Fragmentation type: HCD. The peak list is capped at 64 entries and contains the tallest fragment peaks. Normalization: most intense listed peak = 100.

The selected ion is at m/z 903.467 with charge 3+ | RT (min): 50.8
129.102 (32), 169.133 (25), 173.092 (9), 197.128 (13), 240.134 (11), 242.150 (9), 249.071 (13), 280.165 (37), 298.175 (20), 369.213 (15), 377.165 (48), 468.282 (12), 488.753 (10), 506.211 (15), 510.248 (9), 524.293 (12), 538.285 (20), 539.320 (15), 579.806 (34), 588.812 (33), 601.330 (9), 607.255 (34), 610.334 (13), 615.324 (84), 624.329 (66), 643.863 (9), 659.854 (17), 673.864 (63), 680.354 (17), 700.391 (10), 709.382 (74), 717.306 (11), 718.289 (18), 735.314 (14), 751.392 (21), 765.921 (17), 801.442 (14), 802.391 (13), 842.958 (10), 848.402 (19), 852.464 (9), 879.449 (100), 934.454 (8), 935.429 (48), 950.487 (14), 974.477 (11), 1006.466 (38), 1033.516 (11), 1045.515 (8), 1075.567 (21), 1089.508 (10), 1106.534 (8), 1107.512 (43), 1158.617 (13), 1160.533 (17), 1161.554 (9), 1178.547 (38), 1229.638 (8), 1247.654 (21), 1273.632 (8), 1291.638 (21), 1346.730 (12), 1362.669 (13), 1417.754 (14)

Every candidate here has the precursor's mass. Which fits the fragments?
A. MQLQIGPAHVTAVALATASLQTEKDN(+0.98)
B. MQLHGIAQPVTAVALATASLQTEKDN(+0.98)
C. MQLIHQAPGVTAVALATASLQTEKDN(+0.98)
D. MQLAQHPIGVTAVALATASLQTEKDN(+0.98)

(B)
Ion types: b and y; matched: 24 for A, 28 for B, 25 for C and 24 for D.

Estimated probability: 0.99
Peak assignments: 169.133 is internal PV-28, 173.092 is internal TA, 197.128 is internal PV, 242.150 is internal QL, 249.071 is y2, 280.165 is internal PVT-18, 298.175 is internal PVT, 369.213 is internal PVTA, 377.165 is y3, 468.282 is internal PVTAV, 488.753 is b9^2, 506.211 is y4, 510.248 is b4, 538.285 is b10^2, 539.320 is internal PVTAVA, 579.806 is b11-18^2, 588.812 is b11^2, 607.255 is y5, 615.324 is b12-18^2, 624.329 is b12^2, 673.864 is b13^2, 680.354 is b6, 709.382 is b14^2, 717.306 is y6-18, 718.289 is y6-17, 735.314 is y6, 751.392 is b7, 765.921 is b15^2, 801.442 is b16^2, 842.958 is b17-18^2, 848.402 is y7, 879.449 is b8, 935.429 is y8, 1006.466 is y9, 1075.567 is b10, 1089.508 is y10-18, 1107.512 is y10, 1160.533 is y11-18, 1178.547 is y11, 1229.638 is b12-18, 1247.654 is b12, 1273.632 is y12-18, 1291.638 is y12, 1346.730 is b13, 1362.669 is y13, 1417.754 is b14